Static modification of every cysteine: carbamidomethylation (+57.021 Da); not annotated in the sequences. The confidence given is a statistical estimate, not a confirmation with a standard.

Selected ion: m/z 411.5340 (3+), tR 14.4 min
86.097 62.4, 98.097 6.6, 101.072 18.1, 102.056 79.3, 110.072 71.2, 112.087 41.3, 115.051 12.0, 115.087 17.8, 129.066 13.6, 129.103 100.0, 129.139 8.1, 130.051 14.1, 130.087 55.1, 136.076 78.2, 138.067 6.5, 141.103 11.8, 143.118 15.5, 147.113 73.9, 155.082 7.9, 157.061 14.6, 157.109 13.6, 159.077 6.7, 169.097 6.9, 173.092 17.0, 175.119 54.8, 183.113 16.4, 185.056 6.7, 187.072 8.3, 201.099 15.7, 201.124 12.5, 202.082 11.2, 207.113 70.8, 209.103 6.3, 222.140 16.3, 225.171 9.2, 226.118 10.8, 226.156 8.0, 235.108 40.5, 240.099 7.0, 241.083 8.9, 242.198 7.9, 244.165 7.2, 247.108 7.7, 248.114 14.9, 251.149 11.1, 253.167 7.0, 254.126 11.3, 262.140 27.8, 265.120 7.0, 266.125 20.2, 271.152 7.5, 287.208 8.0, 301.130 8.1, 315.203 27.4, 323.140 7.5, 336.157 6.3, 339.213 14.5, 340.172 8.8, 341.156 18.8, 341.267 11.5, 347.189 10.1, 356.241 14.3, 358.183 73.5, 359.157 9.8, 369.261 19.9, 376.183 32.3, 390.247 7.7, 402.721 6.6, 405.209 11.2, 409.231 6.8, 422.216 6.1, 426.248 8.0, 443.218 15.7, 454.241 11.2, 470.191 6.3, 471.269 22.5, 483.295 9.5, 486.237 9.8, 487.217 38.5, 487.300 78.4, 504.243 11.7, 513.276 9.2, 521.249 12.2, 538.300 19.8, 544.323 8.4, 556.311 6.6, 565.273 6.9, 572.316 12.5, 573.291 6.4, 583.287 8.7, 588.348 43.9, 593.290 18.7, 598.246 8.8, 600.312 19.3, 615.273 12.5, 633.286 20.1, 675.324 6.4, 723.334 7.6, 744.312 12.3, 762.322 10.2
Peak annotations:
147.113 → y1
262.140 → y2
376.183 → y3
504.243 → y4
633.286 → y5
762.322 → y6
202.082 → b2
358.183 → b3
471.269 → b4
600.312 → b5
486.237 → b8²⁺
129.103 → y1-H2O
130.087 → y1-NH3
359.157 → y3-NH3
487.217 → y4-NH3
615.273 → y5-H2O
744.312 → y6-H2O
185.056 → b2-NH3
340.172 → b3-H2O
341.156 → b3-NH3
454.241 → b4-NH3
583.287 → b5-NH3
572.316 → a5
513.276 → int. NRIE
86.097 → imm(L/I)
101.072 → imm(Q)
102.056 → imm(E)
112.087 → imm(R-NH3)
Peptide matches:
#1 SNRIEEQNDK | 99%
Precursor error: +0.7 ppm
Intensity explained: 42%
Protein: FK506-binding protein 15 (FKBP15, Q5T1M5)
Residues: 585-594
Species: Homo sapiens
Order not shown by the fragments: S1-N2

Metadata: Organism(s): Homo sapiens. Cleavage enzyme: trypsin. Peptides were fragmented with HCD.